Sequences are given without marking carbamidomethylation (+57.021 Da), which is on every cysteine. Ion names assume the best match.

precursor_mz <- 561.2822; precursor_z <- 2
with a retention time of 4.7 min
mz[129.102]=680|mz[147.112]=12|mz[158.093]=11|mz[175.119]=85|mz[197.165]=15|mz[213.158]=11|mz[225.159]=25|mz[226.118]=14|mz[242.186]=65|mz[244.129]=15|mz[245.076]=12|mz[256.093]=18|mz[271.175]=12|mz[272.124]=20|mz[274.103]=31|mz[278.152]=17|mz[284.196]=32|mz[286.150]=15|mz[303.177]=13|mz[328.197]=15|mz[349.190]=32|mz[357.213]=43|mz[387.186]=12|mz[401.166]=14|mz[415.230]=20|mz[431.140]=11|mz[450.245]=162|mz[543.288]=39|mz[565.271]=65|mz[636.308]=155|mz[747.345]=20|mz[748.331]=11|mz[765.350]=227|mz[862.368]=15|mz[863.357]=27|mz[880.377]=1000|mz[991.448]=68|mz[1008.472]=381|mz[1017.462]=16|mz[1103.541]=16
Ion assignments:
m/z 175.119: y1
m/z 303.177: y2
m/z 450.245: y3
m/z 565.271: y4
m/z 636.308: y5
m/z 765.350: y6
m/z 880.377: y7
m/z 1008.472: y8
m/z 242.186: b2
m/z 357.213: b3
m/z 158.093: y1-NH3
m/z 286.150: y2-NH3
m/z 747.345: y6-H2O
m/z 748.331: y6-NH3
m/z 862.368: y7-H2O
m/z 863.357: y7-NH3
m/z 991.448: y8-NH3
m/z 225.159: b2-NH3
m/z 244.129: internal-KD
m/z 245.076: internal-DE
m/z 431.140: internal-DEAD
Candidate peptides:
1. LKDEADFQR - 99%
Elemental formula: C48H76N14O17
Calculated mass: 1120.5513 Da
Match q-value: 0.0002
Measured neutral mass: 1120.550 Da

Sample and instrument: Protease for the digest: trypsin. Recorded on Orbitrap Fusion Lumos.